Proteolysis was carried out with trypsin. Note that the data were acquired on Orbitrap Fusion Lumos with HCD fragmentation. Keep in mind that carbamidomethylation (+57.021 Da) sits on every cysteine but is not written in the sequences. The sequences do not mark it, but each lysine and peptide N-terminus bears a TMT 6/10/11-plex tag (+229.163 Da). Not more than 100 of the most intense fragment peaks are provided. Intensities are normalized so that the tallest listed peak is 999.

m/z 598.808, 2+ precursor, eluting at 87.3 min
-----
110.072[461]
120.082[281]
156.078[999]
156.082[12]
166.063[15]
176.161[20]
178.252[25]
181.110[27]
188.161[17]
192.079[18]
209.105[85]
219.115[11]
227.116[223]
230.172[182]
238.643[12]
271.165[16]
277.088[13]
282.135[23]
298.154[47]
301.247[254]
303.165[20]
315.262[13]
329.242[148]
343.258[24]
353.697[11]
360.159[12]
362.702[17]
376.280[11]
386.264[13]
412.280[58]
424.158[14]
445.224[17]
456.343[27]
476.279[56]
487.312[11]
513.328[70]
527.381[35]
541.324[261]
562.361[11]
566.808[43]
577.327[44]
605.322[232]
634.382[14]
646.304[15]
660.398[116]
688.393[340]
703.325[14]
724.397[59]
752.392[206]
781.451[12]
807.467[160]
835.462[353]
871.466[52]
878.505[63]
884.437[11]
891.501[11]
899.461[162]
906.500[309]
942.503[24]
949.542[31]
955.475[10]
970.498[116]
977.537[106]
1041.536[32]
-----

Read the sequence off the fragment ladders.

The precursor at m/z 598.808, charge 2+, has a neutral mass of 1195.601 Da.

y series from the C-terminal end, starting value H2O + H+ (19.018):
y1 156.078: +137.060 = H
y2 227.116: +71.038 = A
y3 298.154: +71.038 = A
y4 445.224: +147.070 = F
Step from the final y ion to the whole peptide (MH+): 751.38 = an unresolved gap

The b-ion series, read from the N-terminus, with a start of 1.007 (one proton):
b1 329.242: +328.235 = V with the terminal +229.16
b2 476.279: +147.037 = M(+15.99)
b3 605.322: +129.043 = E
b4 752.392: +147.070 = F
b5 899.461: +147.069 = F
b6 970.498: +71.037 = A
b7 1041.536: +71.038 = A
Remainder from the last b ion to MH+ minus water: 137.06 = H

The peptide in the match is VM(ox)EFFAAH, at 1195.590 Da by calculation.

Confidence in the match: confident, 99%
Marked peaks:
imm(H) 110.07
imm(F) 120.08
y1 156.08
y2-H2O 209.11
int(FA) 219.12
y2 227.12
cleaved tag 230.17
int(M(ox)E) 277.09
y3 298.15
a1 301.25
b1 329.24
b2-CH4SO 412.28
int(M(ox)EF) 424.16
y4 445.22
b2 476.28
b3-CH4SO 541.32
precursor-CH4SO^2 566.81
a3 577.33
b3 605.32
b4-CH4SO 688.39
y6-H2O 703.33
a4 724.40
b4 752.39
b5-CH4SO 835.46
a5 871.47
b5 899.46
b6-CH4SO 906.50
a6 942.50
b6 970.50
b7-CH4SO 977.54
b7 1041.54